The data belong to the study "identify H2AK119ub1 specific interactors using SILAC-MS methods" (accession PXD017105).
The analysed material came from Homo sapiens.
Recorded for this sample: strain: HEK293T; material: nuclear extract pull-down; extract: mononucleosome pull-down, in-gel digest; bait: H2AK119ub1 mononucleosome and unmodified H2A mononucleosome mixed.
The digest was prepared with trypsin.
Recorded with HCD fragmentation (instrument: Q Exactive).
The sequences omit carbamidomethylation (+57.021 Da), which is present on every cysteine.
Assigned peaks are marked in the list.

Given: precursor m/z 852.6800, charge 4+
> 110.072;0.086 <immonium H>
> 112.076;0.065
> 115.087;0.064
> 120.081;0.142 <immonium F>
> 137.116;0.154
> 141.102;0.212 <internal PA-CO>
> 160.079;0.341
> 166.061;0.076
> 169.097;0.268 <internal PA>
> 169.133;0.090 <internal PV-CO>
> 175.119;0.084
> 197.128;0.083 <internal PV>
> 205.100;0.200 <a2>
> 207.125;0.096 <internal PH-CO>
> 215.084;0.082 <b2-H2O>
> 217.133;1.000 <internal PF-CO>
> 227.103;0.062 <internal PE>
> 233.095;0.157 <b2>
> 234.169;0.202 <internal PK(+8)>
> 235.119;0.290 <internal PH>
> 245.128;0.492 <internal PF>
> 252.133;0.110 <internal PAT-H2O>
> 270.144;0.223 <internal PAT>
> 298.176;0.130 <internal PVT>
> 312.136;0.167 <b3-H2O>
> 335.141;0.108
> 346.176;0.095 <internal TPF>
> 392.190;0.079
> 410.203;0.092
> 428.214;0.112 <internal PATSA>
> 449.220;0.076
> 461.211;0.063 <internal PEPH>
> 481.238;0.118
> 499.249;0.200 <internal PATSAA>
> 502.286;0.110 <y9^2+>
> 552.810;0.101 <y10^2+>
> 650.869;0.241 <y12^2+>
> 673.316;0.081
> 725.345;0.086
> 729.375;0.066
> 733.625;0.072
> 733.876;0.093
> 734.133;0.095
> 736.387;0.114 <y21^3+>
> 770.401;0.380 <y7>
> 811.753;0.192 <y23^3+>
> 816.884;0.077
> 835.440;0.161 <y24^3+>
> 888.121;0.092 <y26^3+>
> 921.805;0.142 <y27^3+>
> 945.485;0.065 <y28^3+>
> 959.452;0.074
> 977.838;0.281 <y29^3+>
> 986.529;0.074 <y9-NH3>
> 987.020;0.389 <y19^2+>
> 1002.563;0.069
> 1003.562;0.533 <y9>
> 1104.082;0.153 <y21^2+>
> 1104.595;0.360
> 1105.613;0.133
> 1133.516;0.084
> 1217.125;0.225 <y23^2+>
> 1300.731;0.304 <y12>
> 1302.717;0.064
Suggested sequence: MTPFPATSAAPEPHPSTSTAQPVTPK(+8)PTSQATR(+10), 90%
Molecular formula: C135[13C]12H233N35[15N]6O49S
Monoisotopic mass: 3406.6946 Da
Precursor error: -1.1 ppm
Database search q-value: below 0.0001
From protein: Mediator of DNA damage checkpoint protein 1 (MDC1, Q14676)
Position in protein: 1115-1147
Organism: Homo sapiens
Observed mass: 3406.691 Da
Residues the ladder does not order: M1-T2, P3-F4, S8-A9, P11-E12, P13-H14, P15-Q21, P22-V23, P25-K26, P27-R33